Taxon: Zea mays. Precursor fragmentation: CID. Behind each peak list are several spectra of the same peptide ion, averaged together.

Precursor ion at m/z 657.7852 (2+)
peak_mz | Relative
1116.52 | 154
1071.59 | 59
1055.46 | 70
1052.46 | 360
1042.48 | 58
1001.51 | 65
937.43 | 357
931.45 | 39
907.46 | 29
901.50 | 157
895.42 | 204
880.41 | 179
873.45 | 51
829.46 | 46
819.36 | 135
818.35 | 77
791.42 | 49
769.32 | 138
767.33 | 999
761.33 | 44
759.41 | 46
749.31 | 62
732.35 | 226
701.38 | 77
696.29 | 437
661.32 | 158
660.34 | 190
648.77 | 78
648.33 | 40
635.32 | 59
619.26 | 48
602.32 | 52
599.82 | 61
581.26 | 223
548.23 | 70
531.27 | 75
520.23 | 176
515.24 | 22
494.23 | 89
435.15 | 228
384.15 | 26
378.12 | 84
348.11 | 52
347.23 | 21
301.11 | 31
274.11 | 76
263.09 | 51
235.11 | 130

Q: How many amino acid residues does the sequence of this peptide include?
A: Its length is 12 residues.

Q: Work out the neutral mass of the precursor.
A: Computed: 1313.556 Da. Method: (m/z − 1.00728) × 2.

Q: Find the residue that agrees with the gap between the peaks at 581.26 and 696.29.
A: A difference of 115.03 is observed; it matches aspartate (D), residue mass 115.03.

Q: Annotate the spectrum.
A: 494.23 -> y4 | 581.26 -> y5 +S | 696.29 -> y6 +D | 767.33 -> y7 +A | 880.41 -> y8 +L | 937.43 -> y9 +G | 1052.46 -> y10 +D | 263.09 -> b2 +DF | 378.12 -> b3 +D | 435.15 -> b4 +G | 548.23 -> b5 +L | 619.26 -> b6 +A | 749.31 -> y7-H2O | 235.11 -> a2 | 520.23 -> a5 | 648.77 -> precursor-H2O++

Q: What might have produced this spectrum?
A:
1) DFDGLADSMSTR - 0.99